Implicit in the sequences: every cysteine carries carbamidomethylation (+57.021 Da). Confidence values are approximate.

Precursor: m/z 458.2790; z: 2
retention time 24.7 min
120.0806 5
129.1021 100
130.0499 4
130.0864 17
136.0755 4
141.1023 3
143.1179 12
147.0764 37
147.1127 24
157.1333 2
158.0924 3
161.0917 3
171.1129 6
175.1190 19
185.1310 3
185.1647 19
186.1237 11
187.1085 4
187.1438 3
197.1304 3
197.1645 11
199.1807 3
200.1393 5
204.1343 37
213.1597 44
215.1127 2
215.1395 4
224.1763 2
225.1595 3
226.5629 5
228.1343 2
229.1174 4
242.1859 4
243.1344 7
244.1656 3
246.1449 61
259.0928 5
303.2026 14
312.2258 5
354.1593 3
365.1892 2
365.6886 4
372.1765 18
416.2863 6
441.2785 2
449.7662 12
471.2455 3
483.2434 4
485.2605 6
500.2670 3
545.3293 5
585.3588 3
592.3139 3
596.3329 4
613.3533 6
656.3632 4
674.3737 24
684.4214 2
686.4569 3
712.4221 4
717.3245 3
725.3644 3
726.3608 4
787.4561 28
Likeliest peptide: KLEELVGK
Estimated confidence: 0.99
Next best: none close
Molecular formula: C41H74N10O13
Monoisotopic mass: 914.5437 Da
Error: -0.3 ppm
Intensity explained: 52%
Bonds covered: 7 of 7
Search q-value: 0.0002
Precursor neutral mass: 914.543 Da
Order not shown by the fragments: none
Marked peaks:
120.0806 5 (?)
129.1021 100 (y1-H2O)
130.0499 4 (?)
130.0864 17 (y1-NH3)
136.0755 4 (?)
141.1023 3 (?)
143.1179 12 (?)
147.0764 37 (?)
147.1127 24 (y1)
157.1333 2 (?)
158.0924 3 (?)
161.0917 3 (?)
171.1129 6 (?)
175.1190 19 (?)
185.1310 3 (?)
185.1647 19 (?)
186.1237 11 (y2-H2O)
187.1085 4 (y2-NH3)
187.1438 3 (?)
197.1304 3 (?)
197.1645 11 (?)
199.1807 3 (?)
200.1393 5 (?)
204.1343 37 (y2)
213.1597 44 (?)
215.1127 2 (?)
215.1395 4 (?)
224.1763 2 (b2-H2O)
225.1595 3 (b2-NH3)
226.5629 5 (?)
228.1343 2 (?)
229.1174 4 (?)
242.1859 4 (b2)
243.1344 7 (?)
244.1656 3 (?)
246.1449 61 (?)
259.0928 5 (?)
303.2026 14 (y3)
312.2258 5 (?)
354.1593 3 (?)
365.1892 2 (?)
365.6886 4 (?)
372.1765 18 (int. LEE)
416.2863 6 (y4)
441.2785 2 (?)
449.7662 12 (p-NH3++)
471.2455 3 (int. EELV)
483.2434 4 (b4-NH3)
485.2605 6 (int. LEEL)
500.2670 3 (b4)
545.3293 5 (y5)
585.3588 3 (a5)
592.3139 3 (?)
596.3329 4 (b5-NH3)
613.3533 6 (b5)
656.3632 4 (y6-H2O)
674.3737 24 (y6)
684.4214 2 (?)
686.4569 3 (?)
712.4221 4 (b6)
717.3245 3 (?)
725.3644 3 (?)
726.3608 4 (?)
787.4561 28 (y7)

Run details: Species of origin: Fervidobacterium pennivorans DSM 9078. Conditions of this sample: strain: DSM 9078; genome: CP003260. The proteins underwent trypsin digestion. Source instrument: Orbitrap Exploris 480.